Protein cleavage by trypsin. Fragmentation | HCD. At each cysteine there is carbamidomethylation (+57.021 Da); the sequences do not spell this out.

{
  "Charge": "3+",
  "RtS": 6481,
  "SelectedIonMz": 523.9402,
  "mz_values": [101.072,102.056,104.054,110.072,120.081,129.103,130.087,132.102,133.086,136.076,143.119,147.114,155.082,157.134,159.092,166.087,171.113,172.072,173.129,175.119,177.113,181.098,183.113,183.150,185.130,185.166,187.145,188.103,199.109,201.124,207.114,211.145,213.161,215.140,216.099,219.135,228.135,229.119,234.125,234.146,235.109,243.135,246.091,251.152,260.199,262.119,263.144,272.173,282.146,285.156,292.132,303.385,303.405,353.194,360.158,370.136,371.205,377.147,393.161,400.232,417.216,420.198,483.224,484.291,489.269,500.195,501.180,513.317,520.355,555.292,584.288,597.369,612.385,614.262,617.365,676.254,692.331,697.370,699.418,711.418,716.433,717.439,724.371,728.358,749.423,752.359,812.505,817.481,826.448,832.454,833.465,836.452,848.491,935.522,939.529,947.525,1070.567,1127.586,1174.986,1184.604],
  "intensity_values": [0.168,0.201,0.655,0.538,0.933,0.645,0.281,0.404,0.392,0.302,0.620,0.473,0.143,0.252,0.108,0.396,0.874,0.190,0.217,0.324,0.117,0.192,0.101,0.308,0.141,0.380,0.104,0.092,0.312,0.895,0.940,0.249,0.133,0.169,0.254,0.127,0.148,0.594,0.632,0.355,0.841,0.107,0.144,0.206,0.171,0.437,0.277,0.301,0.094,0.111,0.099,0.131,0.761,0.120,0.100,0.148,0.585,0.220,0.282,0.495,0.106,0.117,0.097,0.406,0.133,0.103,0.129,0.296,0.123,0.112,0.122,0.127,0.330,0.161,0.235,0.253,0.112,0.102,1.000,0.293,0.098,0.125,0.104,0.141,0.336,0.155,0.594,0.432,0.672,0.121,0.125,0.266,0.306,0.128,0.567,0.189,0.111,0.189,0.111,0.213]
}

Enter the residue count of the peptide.
Number of residues: 15.

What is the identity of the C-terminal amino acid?
Lysine (K).

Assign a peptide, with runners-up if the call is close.
IGNTGGMLDNILHSK [very strong]

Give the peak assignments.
{"104.054": "Imm-M", "110.072": "Imm-H", "129.103": "y1-H2O", "130.087": "y1-NH3", "143.119": "a2", "147.114": "y1", "171.113": "b2", "216.099": "int. TGG", "234.146": "y2", "246.091": "int. GGM", "285.156": "b3", "353.194": "y3-H2O", "360.158": "int. MLD", "371.205": "y3", "483.224": "b6-NH3", "484.291": "y4", "555.292": "y10-H2O++", "597.369": "y5", "614.262": "b7-NH3", "711.418": "y6", "826.448": "y7", "939.529": "y8", "1070.567": "y9", "1127.586": "y10", "1184.604": "y11"}

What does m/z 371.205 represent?
m/z 371.205 is y3: the last 3 residues (HSK), charge 1+.

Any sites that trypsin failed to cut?
Count: 0.